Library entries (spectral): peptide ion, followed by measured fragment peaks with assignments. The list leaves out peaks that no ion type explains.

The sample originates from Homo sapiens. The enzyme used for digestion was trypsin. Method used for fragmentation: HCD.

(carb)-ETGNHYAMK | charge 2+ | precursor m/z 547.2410
129.102 ... 81% = y1-H2O
130.087 ... 79% = y1-NH3
136.076 ... 15% = immonium Y
145.061 ... 59% = a1
147.113 ... 96% = y1
173.056 ... 100% = b1
207.113 ... 12% = YA-CO internal
235.109 ... 10% = YA internal
252.110 ... 10% = NH internal
256.094 ... 9% = b2-H2O
273.135 ... 12% = HY-CO internal
274.105 ... 9% = b2
278.154 ... 52% = y2
301.130 ... 28% = HY internal
309.131 ... 24% = GNH internal
349.191 ... 40% = y3
372.167 ... 11% = HYA internal
382.183 ... 30% = y6++
410.178 ... 23% = TGNH internal
410.693 ... 13% = y7++
461.216 ... 22% = y8++
472.195 ... 17% = GNHY internal
503.208 ... 11% = HYAM internal
512.255 ... 41% = y4
565.198 ... 21% = b5-NH3
582.228 ... 26% = b5
649.313 ... 25% = y5
745.287 ... 11% = b6
763.360 ... 9% = y6
799.305 ... 16% = b7-NH3
816.327 ... 17% = b7
820.378 ... 30% = y7
921.427 ... 27% = y8
Confidence in the match: 0.99

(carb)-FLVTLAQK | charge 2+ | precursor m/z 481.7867
120.081 ... 100% = immonium F
129.102 ... 22% = y1-H2O
130.086 ... 12% = y1-NH3
147.113 ... 21% = y1
157.134 ... 7% = LA-CO internal
163.087 ... 80% = a1
173.129 ... 4% = VT-CO internal
185.129 ... 7% = LA internal
185.165 ... 7% = LV-CO internal
187.145 ... 16% = TL-CO internal
191.082 ... 85% = b1
197.129 ... 6% = TL-H2O internal
200.103 ... 8% = AQ internal
201.123 ... 8% = VT internal
213.160 ... 8% = LV internal
215.140 ... 21% = TL internal
257.160 ... 13% = y2-H2O
258.145 ... 21% = y2-NH3
275.172 ... 16% = y2
276.171 ... 6% = a2
286.177 ... 10% = TLA internal
296.197 ... 14% = LVT-H2O internal
304.166 ... 28% = b2
313.187 ... 5% = LAQ internal
314.208 ... 9% = LVT internal
346.209 ... 34% = y3
385.244 ... 7% = VTLA internal
414.235 ... 4% = TLAQ internal
459.293 ... 21% = y4
486.271 ... 6% = b4-H2O
543.310 ... 4% = y5-NH3
560.341 ... 69% = y5
641.393 ... 6% = y6-H2O
659.409 ... 82% = y6
772.494 ... 26% = y7
Confidence in the match: 0.99

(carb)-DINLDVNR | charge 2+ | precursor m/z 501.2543
131.045 ... 7% = a1
158.093 ... 2% = y1-NH3
159.040 ... 8% = b1
175.119 ... 16% = y1
187.108 ... 5% = DV-CO internal
200.139 ... 8% = IN-CO internal
201.123 ... 35% = LD-CO internal
215.102 ... 2% = DV internal
228.134 ... 19% = IN internal
229.117 ... 10% = LD internal
244.128 ... 6% = a2
272.126 ... 15% = b2
289.161 ... 12% = y2
343.159 ... 9% = NLD internal
371.201 ... 4% = y3-NH3
386.165 ... 8% = b3
388.229 ... 45% = y3
486.227 ... 5% = y4-NH3
503.256 ... 71% = y4
599.315 ... 2% = y5-NH3
616.340 ... 55% = y5
730.383 ... 100% = y6
826.441 ... 7% = y7-NH3
843.467 ... 10% = y7
Confidence in the match: 0.99

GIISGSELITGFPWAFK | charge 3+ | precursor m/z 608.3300
120.081 ... 75% = immonium F
129.103 ... 30% = y1-H2O
130.087 ... 15% = y1-NH3
143.118 ... 67% = a2
147.113 ... 27% = y1
159.092 ... 10% = immonium W
171.113 ... 29% = b2
173.130 ... 12% = IS-CO internal
199.181 ... 34% = II-CO internal
201.124 ... 19% = IS internal
215.140 ... 12% = IT internal
227.176 ... 15% = II internal
256.145 ... 12% = PW-CO internal
284.139 ... 19% = PW internal
284.197 ... 13% = b3
294.181 ... 11% = y2
355.177 ... 25% = PWA internal
361.136 ... 12% = SGSE internal
365.222 ... 23% = y3
551.294 ... 17% = y4
616.328 ... 9% = a7
626.315 ... 16% = b7-H2O
644.327 ... 18% = b7
648.351 ... 100% = y5
739.397 ... 12% = b8-H2O
757.411 ... 11% = b8
795.416 ... 17% = y6
852.442 ... 54% = y7
953.488 ... 68% = y8
1066.581 ... 22% = y9
Confidence in the match: 0.99

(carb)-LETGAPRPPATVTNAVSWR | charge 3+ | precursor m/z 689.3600
129.103 ... 100% = a1
157.097 ... 61% = b1
159.092 ... 28% = immonium W
175.120 ... 47% = y1
286.140 ... 21% = b2
426.195 ... 16% = b4-H2O
547.296 ... 23% = y4
732.384 ... 15% = y6
776.427 ... 62% = y14++
811.943 ... 14% = y15++
812.450 ... 16% = y15++ M+1
833.430 ... 28% = y7
840.454 ... 53% = y16++
890.978 ... 77% = y17++
955.498 ... 39% = y18++
1298.679 ... 14% = y12
Confidence in the match: 0.90

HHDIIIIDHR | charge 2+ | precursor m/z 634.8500
175.119 ... 33% = y1
247.130 ... 7% = a2
253.094 ... 12% = HD internal
275.126 ... 38% = b2
312.178 ... 100% = y2
366.177 ... 9% = HDI internal
372.141 ... 9% = b3-H2O
390.153 ... 8% = b3
503.230 ... 10% = b4
566.319 ... 22% = y9++
616.323 ... 15% = b5
626.327 ... 6% = parent-NH3++
653.373 ... 9% = y5
766.458 ... 13% = y6
879.550 ... 12% = y7
957.513 ... 16% = b8
994.570 ... 46% = y8
1131.618 ... 7% = y9
Confidence in the match: 0.90